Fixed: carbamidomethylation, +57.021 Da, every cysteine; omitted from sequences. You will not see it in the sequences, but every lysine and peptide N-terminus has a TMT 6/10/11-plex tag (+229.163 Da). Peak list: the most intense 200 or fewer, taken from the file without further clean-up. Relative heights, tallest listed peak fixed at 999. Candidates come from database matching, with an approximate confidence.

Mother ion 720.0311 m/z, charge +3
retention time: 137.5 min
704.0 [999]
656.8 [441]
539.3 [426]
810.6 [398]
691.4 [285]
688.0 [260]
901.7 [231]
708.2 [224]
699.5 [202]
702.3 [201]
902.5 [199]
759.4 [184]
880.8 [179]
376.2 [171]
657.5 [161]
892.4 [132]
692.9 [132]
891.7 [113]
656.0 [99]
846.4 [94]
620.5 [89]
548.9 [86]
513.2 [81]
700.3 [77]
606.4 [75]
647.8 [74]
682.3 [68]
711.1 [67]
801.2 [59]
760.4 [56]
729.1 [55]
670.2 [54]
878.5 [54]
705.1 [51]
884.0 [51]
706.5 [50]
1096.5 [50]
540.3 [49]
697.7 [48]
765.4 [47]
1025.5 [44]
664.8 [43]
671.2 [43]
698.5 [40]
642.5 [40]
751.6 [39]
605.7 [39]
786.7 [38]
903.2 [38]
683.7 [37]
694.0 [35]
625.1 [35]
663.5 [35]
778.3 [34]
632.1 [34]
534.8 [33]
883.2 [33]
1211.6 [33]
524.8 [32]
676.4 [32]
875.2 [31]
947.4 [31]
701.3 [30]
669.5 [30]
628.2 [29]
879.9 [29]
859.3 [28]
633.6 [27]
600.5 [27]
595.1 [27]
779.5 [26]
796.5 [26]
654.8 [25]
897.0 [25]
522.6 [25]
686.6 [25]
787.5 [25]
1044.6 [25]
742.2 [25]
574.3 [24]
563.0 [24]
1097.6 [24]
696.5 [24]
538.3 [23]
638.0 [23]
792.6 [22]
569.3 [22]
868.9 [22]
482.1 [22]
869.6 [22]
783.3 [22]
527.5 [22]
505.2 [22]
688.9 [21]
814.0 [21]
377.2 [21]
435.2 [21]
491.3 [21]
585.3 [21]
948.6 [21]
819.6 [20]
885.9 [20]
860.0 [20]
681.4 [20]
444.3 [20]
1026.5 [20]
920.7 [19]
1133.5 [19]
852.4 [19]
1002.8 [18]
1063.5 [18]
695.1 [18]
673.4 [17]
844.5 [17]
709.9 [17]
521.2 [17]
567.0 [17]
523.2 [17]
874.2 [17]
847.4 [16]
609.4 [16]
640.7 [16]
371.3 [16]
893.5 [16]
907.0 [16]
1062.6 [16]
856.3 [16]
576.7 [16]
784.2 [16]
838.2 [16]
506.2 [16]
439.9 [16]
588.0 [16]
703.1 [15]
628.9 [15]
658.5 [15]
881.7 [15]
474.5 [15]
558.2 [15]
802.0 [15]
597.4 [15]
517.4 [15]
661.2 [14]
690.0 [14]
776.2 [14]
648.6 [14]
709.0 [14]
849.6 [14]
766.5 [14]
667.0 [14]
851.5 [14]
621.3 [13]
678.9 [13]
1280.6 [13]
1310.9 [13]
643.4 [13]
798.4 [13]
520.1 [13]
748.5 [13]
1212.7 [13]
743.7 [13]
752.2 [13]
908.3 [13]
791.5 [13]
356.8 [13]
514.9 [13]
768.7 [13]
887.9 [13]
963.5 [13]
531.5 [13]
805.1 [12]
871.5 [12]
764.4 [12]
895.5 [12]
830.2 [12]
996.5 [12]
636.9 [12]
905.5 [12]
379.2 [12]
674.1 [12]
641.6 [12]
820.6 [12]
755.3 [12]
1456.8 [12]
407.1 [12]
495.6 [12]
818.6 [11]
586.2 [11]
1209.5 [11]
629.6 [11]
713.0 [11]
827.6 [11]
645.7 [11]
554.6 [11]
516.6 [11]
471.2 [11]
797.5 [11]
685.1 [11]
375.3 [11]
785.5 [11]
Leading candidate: TLSSM(+15.99)IM(+15.99)ADTSGYYK
Confidence: 0.99
PTMs: oxidation on M5 and oxidation on M7
Molecular formula: C88[13C]8H154N18[15N]2O31S2
Theoretical neutral mass: 2157.0739 Da
Matched intensity: 31%
Cleavages seen: 10 of 14
Observed mass: 2157.071 Da
Residues whose order the peaks leave open: T1-M5
Explained peaks:
y1: 376.2
y1 M+1: 377.2
b7++ or b3-H2O: 513.2
y2: 539.3
y2 M+1: 540.3
b8++: 548.9
b10++: 656.8
b11-H2O++: 691.4
y3: 702.3
y4: 759.4
y4 M+1: 760.4
b5: 765.4
b5 M+1: 766.5
b13++: 810.6
y5: 846.4
y5 M+1: 847.4
b6: 878.5
b14++: 892.4
y6: 947.4
y6 M+1: 948.6
b7: 1025.5
b7 M+1: 1026.5
b8: 1096.5
b8 M+1: 1097.6
b9: 1211.6
b9 M+1: 1212.7

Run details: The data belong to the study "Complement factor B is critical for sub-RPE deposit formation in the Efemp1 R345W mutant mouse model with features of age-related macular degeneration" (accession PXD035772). The sample was obtained from Mus musculus. Whole eyes minus lens; reduction, alkylation, ethanol-chloroform precipitation, trypsin digestion, TMT11 labelling, pooled, high-pH reversed-phase fractionation into 12 fractions, SPS-MS3 on Orbitrap Fusion Lumos. Protease used: trypsin. Instrument = Orbitrap Fusion Lumos; fragmentation = CID. The fragment scans are low resolution (about ±0.5 m/z).